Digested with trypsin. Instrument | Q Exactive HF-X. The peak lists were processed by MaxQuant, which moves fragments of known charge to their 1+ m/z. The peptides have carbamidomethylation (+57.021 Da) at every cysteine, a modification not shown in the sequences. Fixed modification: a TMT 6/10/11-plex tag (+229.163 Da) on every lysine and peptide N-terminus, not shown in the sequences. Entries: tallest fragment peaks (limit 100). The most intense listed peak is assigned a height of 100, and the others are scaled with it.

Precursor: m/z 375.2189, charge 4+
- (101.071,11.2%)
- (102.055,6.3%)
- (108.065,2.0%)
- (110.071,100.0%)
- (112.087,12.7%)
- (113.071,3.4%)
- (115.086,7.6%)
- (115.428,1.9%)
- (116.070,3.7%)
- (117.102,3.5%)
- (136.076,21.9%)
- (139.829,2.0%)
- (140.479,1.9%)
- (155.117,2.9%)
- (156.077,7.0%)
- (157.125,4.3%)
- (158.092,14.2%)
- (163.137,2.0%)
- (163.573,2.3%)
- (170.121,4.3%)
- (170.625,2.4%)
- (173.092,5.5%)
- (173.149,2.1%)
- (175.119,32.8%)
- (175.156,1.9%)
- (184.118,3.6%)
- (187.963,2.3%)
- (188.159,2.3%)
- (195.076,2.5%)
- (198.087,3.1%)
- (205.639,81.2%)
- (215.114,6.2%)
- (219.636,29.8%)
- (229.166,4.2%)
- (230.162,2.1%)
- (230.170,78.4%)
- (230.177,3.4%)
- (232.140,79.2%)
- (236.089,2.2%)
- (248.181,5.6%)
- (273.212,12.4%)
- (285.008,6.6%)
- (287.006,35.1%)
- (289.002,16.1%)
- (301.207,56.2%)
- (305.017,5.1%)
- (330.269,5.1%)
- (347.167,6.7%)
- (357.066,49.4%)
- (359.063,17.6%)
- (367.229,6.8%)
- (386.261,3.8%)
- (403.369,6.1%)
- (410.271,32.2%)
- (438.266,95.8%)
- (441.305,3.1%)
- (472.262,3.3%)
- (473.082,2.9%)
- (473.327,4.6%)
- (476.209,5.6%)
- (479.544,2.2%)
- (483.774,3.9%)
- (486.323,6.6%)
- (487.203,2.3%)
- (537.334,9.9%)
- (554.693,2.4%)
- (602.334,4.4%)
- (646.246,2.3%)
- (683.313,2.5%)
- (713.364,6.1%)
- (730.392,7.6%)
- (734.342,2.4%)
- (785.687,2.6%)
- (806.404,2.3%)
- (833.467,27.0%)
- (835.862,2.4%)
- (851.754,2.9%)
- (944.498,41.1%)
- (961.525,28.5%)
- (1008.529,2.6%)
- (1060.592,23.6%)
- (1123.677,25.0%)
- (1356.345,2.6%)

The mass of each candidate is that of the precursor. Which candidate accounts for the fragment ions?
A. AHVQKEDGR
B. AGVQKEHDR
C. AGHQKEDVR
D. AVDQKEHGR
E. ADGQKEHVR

A; AHVQKEDGR. Totals of matched b and y ions: 11 for A, 2 for B, 3 for C, 3 for D and 2 for E.

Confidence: firm
Fragment annotation:
| m/z | ion |
|---|---|
| 110.071 | imm. H |
| 438.266 | b2 |
| 232.140 | y2 |
| 230.170 | intact tag |
| 301.207 | b1 |
| 944.498 | y6-NH3 |
| 175.119 | y1 |
| 410.271 | a2 |
| 219.636 | b2^2+ |
| 961.525 | y6 |
| 833.467 | y5 |
| 1060.592 | y7 |
| 158.092 | y1-NH3 |
| 112.087 | imm. R-NH3 |
| 273.212 | a1 |
| 101.071 | imm. Q |
| 537.334 | b3 |
| 730.392 | QKED internal |
| 347.167 | y3 |
| 486.323 | QK internal |
| 102.055 | imm. E |
| 215.114 | y2-NH3 |
| 476.209 | y4 |
| 602.334 | KED internal |
| 472.262 | y6-H2O^2+ |